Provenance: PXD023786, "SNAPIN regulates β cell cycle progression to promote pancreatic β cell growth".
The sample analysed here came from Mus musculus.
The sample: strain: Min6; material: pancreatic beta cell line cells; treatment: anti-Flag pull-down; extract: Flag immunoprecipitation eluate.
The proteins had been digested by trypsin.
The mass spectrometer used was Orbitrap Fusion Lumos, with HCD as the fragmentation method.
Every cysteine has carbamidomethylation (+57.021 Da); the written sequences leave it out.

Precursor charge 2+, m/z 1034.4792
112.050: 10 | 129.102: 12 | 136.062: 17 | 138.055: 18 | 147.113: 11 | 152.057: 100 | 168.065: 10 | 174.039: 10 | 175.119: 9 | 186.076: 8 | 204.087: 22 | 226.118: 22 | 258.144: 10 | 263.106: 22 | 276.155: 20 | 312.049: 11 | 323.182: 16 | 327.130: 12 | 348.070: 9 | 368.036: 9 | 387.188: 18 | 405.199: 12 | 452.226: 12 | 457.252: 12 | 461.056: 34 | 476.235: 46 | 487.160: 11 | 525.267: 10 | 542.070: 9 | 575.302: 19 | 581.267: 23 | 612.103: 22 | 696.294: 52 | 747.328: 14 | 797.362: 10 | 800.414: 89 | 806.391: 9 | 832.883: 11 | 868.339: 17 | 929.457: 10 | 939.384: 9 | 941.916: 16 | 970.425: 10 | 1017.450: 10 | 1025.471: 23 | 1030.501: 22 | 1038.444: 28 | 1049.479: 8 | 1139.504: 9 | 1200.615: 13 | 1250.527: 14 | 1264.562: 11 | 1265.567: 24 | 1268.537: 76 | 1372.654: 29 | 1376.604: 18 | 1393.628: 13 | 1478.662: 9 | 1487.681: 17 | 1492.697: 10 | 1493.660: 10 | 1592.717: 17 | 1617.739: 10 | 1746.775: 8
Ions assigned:
- 147.113: y1 +K
- 276.155: y2 +E
- 405.199: y3 +E
- 476.235: y4 +A
- 575.302: y5 +V
- 800.414: y7 +PQ
- 929.457: y8 +E
- 1030.501: y9 +T
- 1200.615: y11 +AV
- 1372.654: y13 +GD
- 1487.681: y14 +N[Deamidated]
- 941.916: y17^2 +HEE
- 970.425: y18^2 +G
- 323.182: b3 +KGH
- 452.226: b4 +E
- 581.267: b5 +E
- 696.294: b6 +N[Deamidated]
- 868.339: b8 +GD
- 939.384: b9 +A
- 1038.444: b10 +V
- 1139.504: b11 +T
- 1268.537: b12 +E
- 1493.660: b14 +PQ
- 747.328: b14^2
- 1592.717: b15 +V
- 129.102: y1-H2O
- 258.144: y2-H2O
- 387.188: y3-H2O
- 1250.527: b12-H2O
- 1025.471: parent-H2O^2
- 226.118: PQ internal
- 525.267: PQVAE internal
Peptide call: KGHEEN[Deamidated]GDAVTEPQVAEEK (99%)
Modifications: deamidation on N6; Molecular formula: C85H134N24O36; Mass error: +2.2 ppm; Precursor neutral mass: 2066.944 Da